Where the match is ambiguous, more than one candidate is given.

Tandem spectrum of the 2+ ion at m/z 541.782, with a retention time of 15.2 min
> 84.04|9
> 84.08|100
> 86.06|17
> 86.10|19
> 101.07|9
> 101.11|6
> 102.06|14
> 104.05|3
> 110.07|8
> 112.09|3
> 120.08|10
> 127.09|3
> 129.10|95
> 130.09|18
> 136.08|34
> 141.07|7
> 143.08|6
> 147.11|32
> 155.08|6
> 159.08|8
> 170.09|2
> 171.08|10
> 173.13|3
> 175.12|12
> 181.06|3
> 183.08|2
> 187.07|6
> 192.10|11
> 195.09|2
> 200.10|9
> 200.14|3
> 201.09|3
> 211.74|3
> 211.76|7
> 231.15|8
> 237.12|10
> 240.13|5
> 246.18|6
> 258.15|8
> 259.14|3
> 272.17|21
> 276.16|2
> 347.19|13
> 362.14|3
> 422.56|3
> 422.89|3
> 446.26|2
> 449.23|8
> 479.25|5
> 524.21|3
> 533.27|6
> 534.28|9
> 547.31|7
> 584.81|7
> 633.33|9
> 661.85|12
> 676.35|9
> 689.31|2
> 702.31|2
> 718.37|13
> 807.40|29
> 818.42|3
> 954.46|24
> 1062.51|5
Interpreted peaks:
m/z 147.11: y1
m/z 276.16: y2
m/z 347.19: y3
m/z 446.26: y4
m/z 547.31: y5
m/z 676.35: y6
m/z 954.46: y8
m/z 807.40: b7
m/z 129.10: y1-H2O
m/z 130.09: y1-NH3
m/z 258.15: y2-H2O
m/z 259.14: b2-NH3
m/z 718.37: b6-H2O
m/z 101.11: a1
m/z 533.27: precursor-NH3++
m/z 362.14: internal-MET
m/z 84.04: imm(E-H2O)
m/z 84.08: imm(K-NH3)
m/z 102.06: imm(E)
m/z 104.05: imm(M)
m/z 120.08: imm(F)
Sequence: KFMETVAEK (confident, 99%)
PTMs: none; Calculated mass: 1081.5478 Da; Protein's organism: Homo sapiens; Measured neutral mass: 1081.549 Da; Peptide ends: one end was not made by the enzyme; Order not fixed by the main ion series: F2-M3

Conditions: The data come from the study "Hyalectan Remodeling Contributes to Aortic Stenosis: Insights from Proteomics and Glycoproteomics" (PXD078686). The analysed material came from Homo sapiens. Sample details: material: aortic valve leaflet; extract: 4 M guanidine hydrochloride extract (core matrisome), deglycosylated. Digestion of the proteins employed trypsin. The instrument in this experiment was Q Exactive HF; ions were fragmented by HCD.